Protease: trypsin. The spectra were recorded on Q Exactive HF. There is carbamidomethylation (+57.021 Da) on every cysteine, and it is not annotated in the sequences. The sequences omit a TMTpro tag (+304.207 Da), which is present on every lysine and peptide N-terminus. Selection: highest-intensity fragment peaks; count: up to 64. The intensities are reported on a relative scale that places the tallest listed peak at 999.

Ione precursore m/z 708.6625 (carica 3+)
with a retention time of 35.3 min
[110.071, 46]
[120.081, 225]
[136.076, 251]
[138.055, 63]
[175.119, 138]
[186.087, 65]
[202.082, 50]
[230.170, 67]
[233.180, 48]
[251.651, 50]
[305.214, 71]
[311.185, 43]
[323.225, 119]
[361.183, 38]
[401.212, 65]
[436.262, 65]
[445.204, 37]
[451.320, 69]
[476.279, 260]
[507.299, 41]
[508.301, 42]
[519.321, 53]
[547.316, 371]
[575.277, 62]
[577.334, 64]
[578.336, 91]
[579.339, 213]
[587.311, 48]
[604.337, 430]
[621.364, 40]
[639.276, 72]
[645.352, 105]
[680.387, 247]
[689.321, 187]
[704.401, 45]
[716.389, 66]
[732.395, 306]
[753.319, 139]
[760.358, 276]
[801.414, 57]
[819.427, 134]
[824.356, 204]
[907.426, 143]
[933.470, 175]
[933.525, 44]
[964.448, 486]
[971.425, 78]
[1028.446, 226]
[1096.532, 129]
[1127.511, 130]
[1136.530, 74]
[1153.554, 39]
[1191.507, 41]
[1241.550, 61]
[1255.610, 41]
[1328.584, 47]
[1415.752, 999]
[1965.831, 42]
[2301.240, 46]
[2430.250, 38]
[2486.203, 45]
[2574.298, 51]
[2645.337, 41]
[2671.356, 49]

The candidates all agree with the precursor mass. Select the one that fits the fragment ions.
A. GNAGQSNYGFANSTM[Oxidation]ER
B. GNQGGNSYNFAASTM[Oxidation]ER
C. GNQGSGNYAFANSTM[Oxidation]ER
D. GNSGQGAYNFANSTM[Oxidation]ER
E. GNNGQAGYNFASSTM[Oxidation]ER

Candidate A.

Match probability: 99%
Interpreted peaks:
y1	175.119
y5	639.276
y6	753.319
y7	824.356
y8	971.425
y9	1028.446
y10	1191.507
b2	476.279
b3	547.316
b4	604.337
b5	732.395
b6	819.427
b7	933.470
b8	1096.532
b9	1153.554
y5-CH4SO	575.277
y6-CH4SO	689.321
y7-CH4SO	760.358
y8-CH4SO	907.426
y9-CH4SO	964.448
y10-CH4SO	1127.511
y11-CH4SO	1241.550
y12-CH4SO	1328.584
b4-NH3	587.311
b6-H2O	801.414
b9-NH3	1136.530
a3	519.321
a5	704.401
internal NA	186.087
internal SN	202.082
imm. F	120.081
imm. Y	136.076
cleaved tag	305.214